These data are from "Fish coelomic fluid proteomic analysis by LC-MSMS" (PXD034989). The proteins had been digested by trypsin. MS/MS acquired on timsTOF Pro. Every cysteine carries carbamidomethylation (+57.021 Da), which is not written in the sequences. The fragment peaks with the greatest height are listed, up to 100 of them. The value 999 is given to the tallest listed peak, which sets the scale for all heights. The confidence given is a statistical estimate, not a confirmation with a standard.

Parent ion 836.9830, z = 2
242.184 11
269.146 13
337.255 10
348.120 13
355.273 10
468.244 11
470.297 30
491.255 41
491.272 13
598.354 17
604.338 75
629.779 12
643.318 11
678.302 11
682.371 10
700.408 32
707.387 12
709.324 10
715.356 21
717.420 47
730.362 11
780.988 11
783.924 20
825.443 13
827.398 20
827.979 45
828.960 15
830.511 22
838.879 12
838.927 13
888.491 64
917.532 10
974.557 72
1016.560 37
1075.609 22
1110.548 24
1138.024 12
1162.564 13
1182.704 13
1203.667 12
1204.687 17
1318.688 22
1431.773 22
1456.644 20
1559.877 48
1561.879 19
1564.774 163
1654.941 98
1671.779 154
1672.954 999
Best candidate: LKLDQTGSLIITNTR 99%
Modifications: none | Calculated monoisotopic mass: 1671.9519 Da | Error: -0.3 ppm | Bonds covered: 11 of 14 | Observed mass: 1671.951 Da | Order taken from the database: T12-R15
Ion assignments: {"precursor": 1672.95, "y5": 604.34, "y9": 974.56, "y14": 1559.88, "y6": 717.42, "precursor-H2O 2+": 827.98, "y4": 491.26, "y6-NH3": 700.41, "b4": 470.30, "y7": 830.51, "y13": 1431.77, "y10": 1075.61, "y12": 1318.69, "b5": 598.35, "b8-H2O": 825.44, "b11": 1182.70, "y11": 1203.67, "y13-H2O 2+": 707.39, "b2": 242.18, "b3": 355.27, "b6-NH3": 682.37, "y8": 917.53, "b3-H2O": 337.26}